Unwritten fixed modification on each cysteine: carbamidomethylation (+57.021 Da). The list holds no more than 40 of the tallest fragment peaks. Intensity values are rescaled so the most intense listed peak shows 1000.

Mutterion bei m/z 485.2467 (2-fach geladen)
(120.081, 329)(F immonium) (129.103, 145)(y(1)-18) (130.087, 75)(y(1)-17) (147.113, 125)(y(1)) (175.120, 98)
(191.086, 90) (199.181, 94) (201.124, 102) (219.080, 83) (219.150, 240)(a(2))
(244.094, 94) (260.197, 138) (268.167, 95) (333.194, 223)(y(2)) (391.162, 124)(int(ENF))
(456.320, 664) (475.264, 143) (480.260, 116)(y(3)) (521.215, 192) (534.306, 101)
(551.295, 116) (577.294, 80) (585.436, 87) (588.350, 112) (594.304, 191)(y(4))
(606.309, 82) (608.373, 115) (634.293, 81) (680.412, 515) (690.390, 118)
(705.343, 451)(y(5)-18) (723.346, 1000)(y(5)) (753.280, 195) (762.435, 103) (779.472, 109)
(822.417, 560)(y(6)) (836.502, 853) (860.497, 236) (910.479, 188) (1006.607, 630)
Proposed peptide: FVENFWK [99%]
Theoretical neutral mass: 968.4756 Da
Mass error: +3.3 ppm
Protein: DNA topoisomerase I (BN1205_062760, V4ZET0)
Order not fixed by the main ion series: none

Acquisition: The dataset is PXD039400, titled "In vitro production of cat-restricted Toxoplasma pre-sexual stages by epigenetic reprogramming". Species listed for the study: Homo sapiens and Toxoplasma gondii RH. Experimental condition: strain: RH AP2XII-1 mAID / AP2XI-2 mAID; material: infected human foreskin fibroblast cells; genotype: AP2XII-1 and AP2XI-2 conditional double knockdown (auxin-inducible degron); treatment: indole-3-acetic acid (AP2 depletion); time: 48 h; medium: DMEM with 10% fetal bovine serum. Digested with trypsin. Acquired on Q Exactive HF.